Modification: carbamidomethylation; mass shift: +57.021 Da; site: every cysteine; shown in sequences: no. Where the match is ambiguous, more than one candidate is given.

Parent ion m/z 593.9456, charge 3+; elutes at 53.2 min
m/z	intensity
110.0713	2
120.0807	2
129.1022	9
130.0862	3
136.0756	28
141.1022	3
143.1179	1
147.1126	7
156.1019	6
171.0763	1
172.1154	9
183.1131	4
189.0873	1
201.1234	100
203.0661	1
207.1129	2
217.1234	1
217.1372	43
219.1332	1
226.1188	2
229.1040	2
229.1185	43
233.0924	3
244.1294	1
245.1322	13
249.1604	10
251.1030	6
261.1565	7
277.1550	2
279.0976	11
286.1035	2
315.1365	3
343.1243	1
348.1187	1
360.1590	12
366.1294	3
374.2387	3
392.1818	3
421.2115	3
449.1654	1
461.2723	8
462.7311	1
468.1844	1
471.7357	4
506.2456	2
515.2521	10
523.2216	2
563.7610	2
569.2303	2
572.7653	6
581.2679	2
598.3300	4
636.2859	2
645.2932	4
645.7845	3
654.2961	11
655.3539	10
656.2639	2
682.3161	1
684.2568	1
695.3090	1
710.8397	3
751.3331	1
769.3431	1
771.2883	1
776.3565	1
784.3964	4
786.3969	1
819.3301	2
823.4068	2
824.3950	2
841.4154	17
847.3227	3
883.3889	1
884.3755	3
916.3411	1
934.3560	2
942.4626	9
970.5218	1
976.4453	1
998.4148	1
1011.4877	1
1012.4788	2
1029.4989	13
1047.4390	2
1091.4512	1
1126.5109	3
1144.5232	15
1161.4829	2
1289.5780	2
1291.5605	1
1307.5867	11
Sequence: DIMIYDSTGEGHSLNK, near certain, 99%
Calculated mass: 1778.8145 Da; Error: +0.3 ppm; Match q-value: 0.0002; Neutral mass: 1778.815 Da; Residues whose order the peaks leave open: D1-I2
Annotation:
ion	m/z
y1	147.1126
y2	261.1565
y3	374.2387
y4	461.2723
y5	598.3300
y6	655.3539
y7	784.3964
y8	841.4154
y8^2	421.2115
y9	942.4626
y9^2	471.7357
y10	1029.4989
y10^2	515.2521
y11	1144.5232
y11^2	572.7653
y12	1307.5867
y12^2	654.2961
y13^2	710.8397
y14^2	776.3565
b2	229.1185
b3	360.1590
b6	751.3331
y1-H2O	129.1022
y1-NH3	130.0862
y2-NH3	244.1294
y8-H2O	823.4068
y8-NH3	824.3950
y9-H2O^2	462.7311
y10-H2O	1011.4877
y10-NH3	1012.4788
y10-H2O^2	506.2456
y11-H2O	1126.5109
y11-H2O^2	563.7610
y12-H2O	1289.5780
y12-H2O^2	645.2932
y12-NH3^2	645.7845
a2	201.1234
int ST-H2O	171.0763
int ST	189.0873
int DS	203.0661
int IM-CO	217.1372
int IM	245.1322
int IY-CO	249.1604
int YD-CO	251.1030
int IY	277.1550
int YD	279.0976
int YDS-H2O	348.1187
int YDS	366.1294
int IYD	392.1818
int MIYD	523.2216
Imm-H	110.0713
Imm-Y	136.0756

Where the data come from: Digestion of the proteins employed trypsin. MS instrument: Orbitrap Exploris 480 | fragmentation: HCD.